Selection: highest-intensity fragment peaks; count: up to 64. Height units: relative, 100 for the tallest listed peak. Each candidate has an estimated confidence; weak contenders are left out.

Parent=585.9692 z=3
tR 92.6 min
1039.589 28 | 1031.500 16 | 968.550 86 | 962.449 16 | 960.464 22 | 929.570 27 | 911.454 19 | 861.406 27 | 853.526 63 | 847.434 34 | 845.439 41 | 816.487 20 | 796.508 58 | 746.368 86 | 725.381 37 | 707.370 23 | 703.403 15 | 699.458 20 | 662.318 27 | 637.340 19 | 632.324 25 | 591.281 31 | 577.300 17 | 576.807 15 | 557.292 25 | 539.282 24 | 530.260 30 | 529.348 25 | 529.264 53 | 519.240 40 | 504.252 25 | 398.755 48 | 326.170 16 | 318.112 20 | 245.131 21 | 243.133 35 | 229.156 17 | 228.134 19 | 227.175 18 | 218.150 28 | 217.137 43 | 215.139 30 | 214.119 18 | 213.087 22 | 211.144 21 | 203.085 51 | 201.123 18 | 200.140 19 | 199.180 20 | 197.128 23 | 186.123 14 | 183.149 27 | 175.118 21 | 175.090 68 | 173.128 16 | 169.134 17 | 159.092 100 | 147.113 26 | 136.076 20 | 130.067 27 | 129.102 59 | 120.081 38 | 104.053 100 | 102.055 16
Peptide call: QLTVDPAWVNLADDAK
Estimated confidence: confident
PTMs: none | Monoisotopic mass: 1754.8839 Da | Explained intensity: 29% | Bonds covered: 8 of 15 | Precursor neutral mass: 1754.886 Da | Order not fixed by the main ion series: Q1-D5, P6-A7, A12-D14
Interpreted peaks:
m/z 159.092: imm. W
m/z 746.368: y7+
m/z 129.102: y1-H2O+
m/z 845.439: y8+
m/z 519.240: y5+
m/z 725.381: b7+
m/z 218.150: y2+
m/z 147.113: y1+
m/z 557.292: b5+
m/z 632.324: y6+
m/z 539.282: b5-H2O+
m/z 707.370: b7-H2O+
m/z 200.140: y2-H2O+
m/z 911.454: b8+
m/z 201.123: y2-NH3+
m/z 326.170: b3-NH3+

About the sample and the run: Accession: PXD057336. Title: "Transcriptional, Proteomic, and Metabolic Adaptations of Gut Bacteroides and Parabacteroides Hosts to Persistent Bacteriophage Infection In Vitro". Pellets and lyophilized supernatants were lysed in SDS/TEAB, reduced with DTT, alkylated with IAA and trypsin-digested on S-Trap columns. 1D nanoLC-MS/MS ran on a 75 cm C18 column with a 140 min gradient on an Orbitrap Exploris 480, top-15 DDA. Enzyme used for proteolysis: trypsin. Instrument = Orbitrap Exploris 480; fragmentation = HCD.